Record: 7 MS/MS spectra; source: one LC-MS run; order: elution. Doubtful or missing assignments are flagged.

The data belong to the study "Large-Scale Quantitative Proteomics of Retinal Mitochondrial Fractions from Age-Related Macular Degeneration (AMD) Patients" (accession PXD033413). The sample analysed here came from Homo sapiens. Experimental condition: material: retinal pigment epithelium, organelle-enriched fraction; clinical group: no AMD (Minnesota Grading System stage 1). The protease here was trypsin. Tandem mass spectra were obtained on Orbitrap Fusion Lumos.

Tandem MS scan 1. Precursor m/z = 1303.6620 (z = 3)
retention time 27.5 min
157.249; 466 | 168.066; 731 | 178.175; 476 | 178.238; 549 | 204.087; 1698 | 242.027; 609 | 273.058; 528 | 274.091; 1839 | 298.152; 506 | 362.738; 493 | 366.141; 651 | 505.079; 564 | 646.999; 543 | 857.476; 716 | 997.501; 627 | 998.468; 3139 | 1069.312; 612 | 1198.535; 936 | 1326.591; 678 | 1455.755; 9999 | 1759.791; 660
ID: RC[Carbamidomethyl]LLALVLFC[Carbamidomethyl]AWGTLAVVAQKPGAGC[Carbamidomethyl]PSRC[Carbamidomethyl]LC[Carbamidomethyl]FR selected as M+1 (toss-up) or RC[Carbamidomethyl]LLALVLFC[Carbamidomethyl]AWGTLAVVAQ[Deamidated]KPGAGC[Carbamidomethyl]PSRC[Carbamidomethyl]LC[Carbamidomethyl]FR (long shot)
The 1 Da shift has two readings: isotope or deamidation.
Precursor neutral mass: 3907.964 Da (M+1 peak)
Peak identities (best match): 298.152 (y4^2), 998.468 (y7), 1455.755 (b27^2)

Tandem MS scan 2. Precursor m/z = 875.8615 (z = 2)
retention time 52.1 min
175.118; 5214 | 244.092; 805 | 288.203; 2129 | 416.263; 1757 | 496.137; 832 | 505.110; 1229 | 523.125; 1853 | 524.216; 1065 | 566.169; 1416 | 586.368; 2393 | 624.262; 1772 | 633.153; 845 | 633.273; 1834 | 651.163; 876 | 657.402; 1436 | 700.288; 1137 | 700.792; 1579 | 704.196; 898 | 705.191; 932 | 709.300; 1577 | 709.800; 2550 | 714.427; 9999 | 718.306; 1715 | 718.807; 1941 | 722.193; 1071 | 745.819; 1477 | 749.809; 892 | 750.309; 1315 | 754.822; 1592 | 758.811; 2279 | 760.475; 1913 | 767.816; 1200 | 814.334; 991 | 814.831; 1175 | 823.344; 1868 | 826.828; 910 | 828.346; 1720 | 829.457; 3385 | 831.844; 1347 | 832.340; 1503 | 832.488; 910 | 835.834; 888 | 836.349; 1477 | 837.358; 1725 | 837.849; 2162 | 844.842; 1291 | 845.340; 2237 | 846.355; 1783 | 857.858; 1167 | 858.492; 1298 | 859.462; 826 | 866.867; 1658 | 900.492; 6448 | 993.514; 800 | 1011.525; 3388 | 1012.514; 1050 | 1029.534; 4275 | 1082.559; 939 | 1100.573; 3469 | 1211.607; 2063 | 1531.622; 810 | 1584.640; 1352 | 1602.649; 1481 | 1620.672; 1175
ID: AGDAPGEAEADGAGLQLR plus an iron(III) ion in place of three protons (+52.911 Da), site not determined (very likely)
From protein: Monocarboxylate transporter 3 (SLC16A8, O95907) | Precursor neutral mass: 1749.708 Da
Peak identities: 175.118 (y1), 244.092 (b3), 288.203 (y2), 416.263 (y3), 586.368 (y5), 633.153 (b7-H2O), 651.163 (b7), 657.402 (y6), 704.196 (b8-H2O), 709.800 (y14-H2O^2), 714.427 (y7), 718.807 (y14^2), 722.193 (b8), 745.819 (y15-NH3^2), 829.457 (y8), 831.844 (y17-NH3^2), 832.340 (y17-NH3^2 iso1), 866.867 (p-H2O^2), 900.492 (y9), 1011.525 (y10-H2O), 1012.514 (y10-NH3), 1029.534 (y10), 1082.559 (y11-H2O), 1100.573 (y11)

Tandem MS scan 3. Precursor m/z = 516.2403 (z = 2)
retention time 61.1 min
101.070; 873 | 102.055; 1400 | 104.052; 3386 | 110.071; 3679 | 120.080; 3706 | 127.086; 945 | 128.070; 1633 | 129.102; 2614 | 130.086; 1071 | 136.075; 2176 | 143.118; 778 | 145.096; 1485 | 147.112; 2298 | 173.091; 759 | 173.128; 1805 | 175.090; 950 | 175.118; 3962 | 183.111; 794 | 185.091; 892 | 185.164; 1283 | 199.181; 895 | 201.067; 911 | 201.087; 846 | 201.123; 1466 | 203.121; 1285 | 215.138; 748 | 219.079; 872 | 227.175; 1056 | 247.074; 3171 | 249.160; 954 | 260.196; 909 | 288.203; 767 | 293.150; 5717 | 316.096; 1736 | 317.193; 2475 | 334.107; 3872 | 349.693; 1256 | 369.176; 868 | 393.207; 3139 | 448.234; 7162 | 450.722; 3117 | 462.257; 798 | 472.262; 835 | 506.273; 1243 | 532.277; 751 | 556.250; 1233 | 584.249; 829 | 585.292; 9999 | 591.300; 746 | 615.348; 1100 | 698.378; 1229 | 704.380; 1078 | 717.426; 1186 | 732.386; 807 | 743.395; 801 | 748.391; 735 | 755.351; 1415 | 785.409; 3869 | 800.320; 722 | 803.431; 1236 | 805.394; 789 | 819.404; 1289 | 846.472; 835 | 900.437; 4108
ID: MDSLHMAAR (near certain)
Precursor mass error: -2.7 ppm | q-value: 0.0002 | From protein: Mitofusin-2 (MFN2, O95140) | Precursor neutral mass: 1030.466 Da | Order not fixed by the main ion series: none
Peak identities: 104.052 (imm. M), 110.071 (imm. H), 173.128 (int SL-CO), 175.118 (y1), 183.111 (int SL-H2O), 201.123 (int SL), 219.079 (a2), 247.074 (b2), 293.150 (y5^2), 316.096 (b3-H2O), 317.193 (y3), 334.107 (b3), 349.693 (y6^2), 393.207 (y7^2), 448.234 (y4), 450.722 (y8^2), 584.249 (b5), 585.292 (y5), 698.378 (y6), 785.409 (y7), 900.437 (y8)

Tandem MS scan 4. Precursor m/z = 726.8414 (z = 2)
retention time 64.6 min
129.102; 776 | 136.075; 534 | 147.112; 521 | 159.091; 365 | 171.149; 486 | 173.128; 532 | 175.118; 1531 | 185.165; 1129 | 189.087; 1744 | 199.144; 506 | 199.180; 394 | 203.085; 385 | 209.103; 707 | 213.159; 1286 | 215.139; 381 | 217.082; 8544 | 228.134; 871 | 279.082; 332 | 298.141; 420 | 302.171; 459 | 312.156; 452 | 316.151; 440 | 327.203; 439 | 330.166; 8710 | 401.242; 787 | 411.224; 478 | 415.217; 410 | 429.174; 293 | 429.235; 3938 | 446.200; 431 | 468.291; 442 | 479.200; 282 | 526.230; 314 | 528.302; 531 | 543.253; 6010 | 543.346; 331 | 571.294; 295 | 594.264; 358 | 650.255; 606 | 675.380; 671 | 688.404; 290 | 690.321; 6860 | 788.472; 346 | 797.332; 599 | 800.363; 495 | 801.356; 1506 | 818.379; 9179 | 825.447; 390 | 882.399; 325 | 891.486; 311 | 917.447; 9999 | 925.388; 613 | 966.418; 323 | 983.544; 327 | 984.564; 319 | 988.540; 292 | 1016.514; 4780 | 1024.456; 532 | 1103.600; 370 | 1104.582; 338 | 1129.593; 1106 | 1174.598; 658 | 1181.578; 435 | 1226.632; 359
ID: SEIVVQFP[Oxidation]C[Carbamidomethyl]SDR (likely)
Precursor neutral mass: 1451.668 Da
Peak identities: 175.118 (y1), 189.087 (a2), 217.082 (b2), 302.171 (a3), 312.156 (b3-H2O), 327.203 (int VVQ), 330.166 (b3), 401.242 (a4), 411.224 (b4-H2O), 429.235 (b4), 528.302 (b5), 650.255 (y5), 797.332 (y6), 925.388 (y7), 1024.456 (y8)

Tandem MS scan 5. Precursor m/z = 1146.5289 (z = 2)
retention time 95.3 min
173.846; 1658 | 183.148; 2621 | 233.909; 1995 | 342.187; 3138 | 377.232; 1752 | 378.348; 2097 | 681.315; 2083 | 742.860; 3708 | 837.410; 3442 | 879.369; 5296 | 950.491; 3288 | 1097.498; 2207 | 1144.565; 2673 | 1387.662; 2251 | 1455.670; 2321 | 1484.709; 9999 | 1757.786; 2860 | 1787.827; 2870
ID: PIMYSTDPENGHIFNC[Carbamidomethyl]IQR (very likely)
Precursor mass error: -1.3 ppm | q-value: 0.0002 | From protein: Glutathione S-transferase 3, mitochondrial (MGST3, O14880) | Precursor neutral mass: 2291.043 Da | Order not fixed by the main ion series: P1-M3, S5-D7, E9-N10, G11-H12, F14-R19
Peak identities: 183.148 (a2), 342.187 (b3), 742.860 (y12^2), 837.410 (y6), 950.491 (y7), 1144.565 (y9), 1387.662 (y11), 1455.670 (b13), 1484.709 (y12), 1787.827 (y15)

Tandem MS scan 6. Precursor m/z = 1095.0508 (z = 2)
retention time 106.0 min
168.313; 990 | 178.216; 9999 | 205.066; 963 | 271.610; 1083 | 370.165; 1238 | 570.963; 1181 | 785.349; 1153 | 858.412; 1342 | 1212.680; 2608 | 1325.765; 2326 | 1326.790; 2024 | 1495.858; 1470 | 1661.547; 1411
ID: YDDNGEGIILFRPSHLTNK (toss-up)
Precursor neutral mass: 2188.087 Da
Peak identities: 1212.680 (y10), 1325.765 (y11), 1495.858 (y13)

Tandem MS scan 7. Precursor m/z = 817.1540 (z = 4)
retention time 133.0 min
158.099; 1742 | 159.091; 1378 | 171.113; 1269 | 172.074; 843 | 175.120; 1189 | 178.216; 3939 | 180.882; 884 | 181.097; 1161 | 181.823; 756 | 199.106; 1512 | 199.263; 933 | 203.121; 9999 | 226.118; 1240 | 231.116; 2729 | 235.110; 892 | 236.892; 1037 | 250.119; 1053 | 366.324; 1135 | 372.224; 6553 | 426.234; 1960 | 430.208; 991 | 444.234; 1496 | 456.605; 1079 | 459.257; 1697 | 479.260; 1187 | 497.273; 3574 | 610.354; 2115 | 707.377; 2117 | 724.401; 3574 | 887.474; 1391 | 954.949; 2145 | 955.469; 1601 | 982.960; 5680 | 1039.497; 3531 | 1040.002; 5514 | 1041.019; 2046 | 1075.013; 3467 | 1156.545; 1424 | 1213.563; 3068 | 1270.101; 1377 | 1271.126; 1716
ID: MVPTINAINYALGNEM[Oxidation]VCRGIWQCLSPQK (likely) or MVPTINAINYALGNEMVCRGIW[Oxidation]QCLSPQK (long shot)
These differ only in where the modification sits.
From protein: RPE-retinal G protein-coupled receptor (RGR, P47804) | Precursor neutral mass: 3264.587 Da
Peak identities (best match): 159.091 (imm. W), 171.113 (int LG), 181.097 (int PT-H2O), 199.106 (int PT), 203.121 (a2), 226.118 (int PQ), 231.116 (b2), 372.224 (y3), 426.234 (int PTIN), 459.257 (y4), 497.273 (int PTINA), 610.354 (int PTINAI), 982.960 (y17^2), 1039.497 (y18^2), 1040.002 (y18^2 iso1), 1075.013 (y19^2), 1156.545 (y20^2), 1213.563 (y21^2), 1270.101 (y22^2)